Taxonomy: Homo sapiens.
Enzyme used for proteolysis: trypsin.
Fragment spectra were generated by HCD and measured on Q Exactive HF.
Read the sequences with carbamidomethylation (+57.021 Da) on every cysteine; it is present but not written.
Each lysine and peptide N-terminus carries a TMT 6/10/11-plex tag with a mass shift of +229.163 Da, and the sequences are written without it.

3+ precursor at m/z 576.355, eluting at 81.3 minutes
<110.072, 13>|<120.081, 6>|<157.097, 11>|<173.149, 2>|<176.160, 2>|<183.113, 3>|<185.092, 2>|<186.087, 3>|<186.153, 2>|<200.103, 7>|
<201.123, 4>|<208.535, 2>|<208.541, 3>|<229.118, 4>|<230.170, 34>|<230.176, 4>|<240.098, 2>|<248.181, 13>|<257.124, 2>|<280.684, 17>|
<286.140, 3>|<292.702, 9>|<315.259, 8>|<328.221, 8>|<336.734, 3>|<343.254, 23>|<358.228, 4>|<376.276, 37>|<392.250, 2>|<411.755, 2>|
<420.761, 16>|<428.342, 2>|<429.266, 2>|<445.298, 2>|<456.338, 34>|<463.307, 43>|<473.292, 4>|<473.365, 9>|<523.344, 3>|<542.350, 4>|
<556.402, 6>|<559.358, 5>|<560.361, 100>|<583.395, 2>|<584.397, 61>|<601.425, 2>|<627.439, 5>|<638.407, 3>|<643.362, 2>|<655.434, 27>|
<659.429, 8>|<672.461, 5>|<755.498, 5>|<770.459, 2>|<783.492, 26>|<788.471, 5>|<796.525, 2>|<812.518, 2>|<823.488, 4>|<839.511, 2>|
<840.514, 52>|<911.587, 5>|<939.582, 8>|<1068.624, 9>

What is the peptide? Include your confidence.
{"LLQAQGVEVPSK": 0.99}

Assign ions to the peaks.
376.276 = y1, 463.307 = y2, 560.361 = y3, 280.684 = y3++, 659.429 = y4, 788.471 = y5, 343.254 = b1, 456.338 = b2, 584.397 = b3, 655.434 = b4, 783.492 = b5, 840.514 = b6, 939.582 = b7, 1068.624 = b8, 445.298 = y2-H2O, 542.350 = y3-H2O, 770.459 = y5-H2O, 638.407 = b4-NH3, 823.488 = b6-NH3, 315.259 = a1, 428.342 = a2, 556.402 = a3, 627.439 = a4, 755.498 = a5, 812.518 = a6, 911.587 = a7, 157.097 = internal-GV, 185.092 = internal-PS, 186.087 = internal-QG, 200.103 = internal-QA, 201.123 = internal-VE-CO, 229.118 = internal-VE, 257.124 = internal-AQG, 286.140 = internal-GVE, 230.170 = intact tag

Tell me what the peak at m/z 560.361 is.
mz=560.361; ion=y3; description=the last 3 residues (PSK), charge 1+